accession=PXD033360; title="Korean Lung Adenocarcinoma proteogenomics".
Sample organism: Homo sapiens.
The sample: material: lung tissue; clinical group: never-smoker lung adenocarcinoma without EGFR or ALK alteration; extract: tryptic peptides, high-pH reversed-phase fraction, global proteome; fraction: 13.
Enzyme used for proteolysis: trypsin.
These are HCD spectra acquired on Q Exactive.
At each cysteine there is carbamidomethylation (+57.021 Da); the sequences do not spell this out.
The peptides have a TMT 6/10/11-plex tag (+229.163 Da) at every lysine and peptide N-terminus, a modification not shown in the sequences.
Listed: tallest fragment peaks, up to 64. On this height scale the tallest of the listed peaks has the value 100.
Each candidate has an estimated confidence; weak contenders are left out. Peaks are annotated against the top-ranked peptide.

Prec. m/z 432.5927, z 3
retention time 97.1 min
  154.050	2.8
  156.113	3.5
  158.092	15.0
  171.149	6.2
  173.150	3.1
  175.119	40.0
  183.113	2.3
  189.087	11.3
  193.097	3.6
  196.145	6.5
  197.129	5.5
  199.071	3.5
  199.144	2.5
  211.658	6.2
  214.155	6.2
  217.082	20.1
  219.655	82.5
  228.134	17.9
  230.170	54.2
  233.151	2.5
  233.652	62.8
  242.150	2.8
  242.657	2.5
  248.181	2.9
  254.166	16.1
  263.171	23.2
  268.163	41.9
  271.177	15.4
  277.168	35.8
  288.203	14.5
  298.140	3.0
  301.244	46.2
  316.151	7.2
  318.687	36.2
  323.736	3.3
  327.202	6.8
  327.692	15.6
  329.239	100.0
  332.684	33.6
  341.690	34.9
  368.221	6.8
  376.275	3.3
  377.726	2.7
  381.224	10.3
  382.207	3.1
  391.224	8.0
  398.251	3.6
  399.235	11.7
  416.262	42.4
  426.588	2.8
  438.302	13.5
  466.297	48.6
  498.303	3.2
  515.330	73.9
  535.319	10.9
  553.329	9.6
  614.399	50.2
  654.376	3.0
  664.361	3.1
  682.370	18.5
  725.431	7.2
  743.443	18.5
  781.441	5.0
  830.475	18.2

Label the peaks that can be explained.
- y1+, 175.119
- y2+, 288.203
- y3+, 416.262
- y4+, 515.330
- y5+, 614.399
- y6+, 743.443
- y7+, 830.475
- b1+, 329.239
- b2+, 466.297
- b2++, 233.652
- b3+, 553.329
- b3++, 277.168
- b4+, 682.370
- b4++, 341.690
- b5+, 781.441
- b5++, 391.224
- y1-NH3+, 158.092
- y2-NH3+, 271.177
- y3-H2O+, 398.251
- y3-NH3+, 399.235
- y4-NH3+, 498.303
- y6-H2O+, 725.431
- b3-H2O+, 535.319
- b3-H2O++, 268.163
- b4-H2O+, 664.361
- b4-H2O++, 332.684
- a1+, 301.244
- a2+, 438.302
- a4+, 654.376
- precursor-H2O+++, 426.588
- int. VV-CO, 171.149
- int. SE-CO, 189.087
- int. SE-H2O, 199.071
- int. VV, 199.144
- int. QI-CO, 214.155
- int. SE, 217.082
- int. VQ, 228.134
- int. QI, 242.150
- int. SEV-H2O, 298.140
- int. SEV, 316.151
- int. VVQ, 327.202
- whole tag, 230.170

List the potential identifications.
VHSEVVQIR, probability 0.99

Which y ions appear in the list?
y1, y2, y3, y4, y5, y6 and y7.

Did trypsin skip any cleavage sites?
It has none.

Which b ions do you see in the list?
b1, b2, b3, b4 and b5.

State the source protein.
Ankycorbin (RAI14, Q9P0K7), residues 817 to 825.